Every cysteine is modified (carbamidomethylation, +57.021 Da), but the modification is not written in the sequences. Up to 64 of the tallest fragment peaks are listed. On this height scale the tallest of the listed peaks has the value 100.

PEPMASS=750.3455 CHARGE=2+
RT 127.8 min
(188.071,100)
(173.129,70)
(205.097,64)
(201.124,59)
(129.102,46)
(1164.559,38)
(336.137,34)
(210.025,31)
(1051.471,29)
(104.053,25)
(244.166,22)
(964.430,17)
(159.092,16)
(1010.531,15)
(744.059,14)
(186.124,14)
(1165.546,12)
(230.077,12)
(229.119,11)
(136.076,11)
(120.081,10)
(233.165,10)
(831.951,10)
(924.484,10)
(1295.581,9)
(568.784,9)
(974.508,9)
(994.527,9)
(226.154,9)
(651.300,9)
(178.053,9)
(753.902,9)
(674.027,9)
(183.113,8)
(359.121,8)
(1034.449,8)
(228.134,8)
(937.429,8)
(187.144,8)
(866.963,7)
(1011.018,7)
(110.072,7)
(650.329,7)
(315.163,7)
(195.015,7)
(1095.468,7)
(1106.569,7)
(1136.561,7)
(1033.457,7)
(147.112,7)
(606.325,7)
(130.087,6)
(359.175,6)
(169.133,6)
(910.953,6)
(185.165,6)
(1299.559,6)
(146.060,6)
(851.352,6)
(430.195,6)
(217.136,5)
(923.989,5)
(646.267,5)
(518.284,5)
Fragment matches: 104.05 (Imm-M) | 136.08 (Imm-Y) | 159.09 (Imm-W) | 173.13 (a2) | 183.11 (b2-H2O) | 201.12 (b2) | 205.10 (y1) | 228.13 (internal-LN) | 230.08 (internal-ND) | 315.16 (b3) | 336.14 (y2) | 359.12 (internal-NDE) | 359.18 (internal-NIM) | 430.20 (b4) | 646.27 (b6) | 937.43 (b8) | 1033.46 (b9-H2O) | 1034.45 (b9-NH3) | 1051.47 (b9) | 1136.56 (a10) | 1164.56 (b10) | 1295.58 (b11) | 1299.56 (y10)
Interpretation: SLNDESYKNIMW, 0.99
PTMs: none; Chemical formula: C66H98N16O22S; Theoretical neutral mass: 1498.6762 Da; Mass error: +0.1 ppm; Explained intensity: 46%; Bond coverage: 8 of 11; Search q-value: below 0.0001; Neutral mass: 1498.676 Da

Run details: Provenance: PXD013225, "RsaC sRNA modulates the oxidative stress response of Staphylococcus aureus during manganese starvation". Sample source (organism): Staphylococcus aureus. Digestion enzyme: trypsin.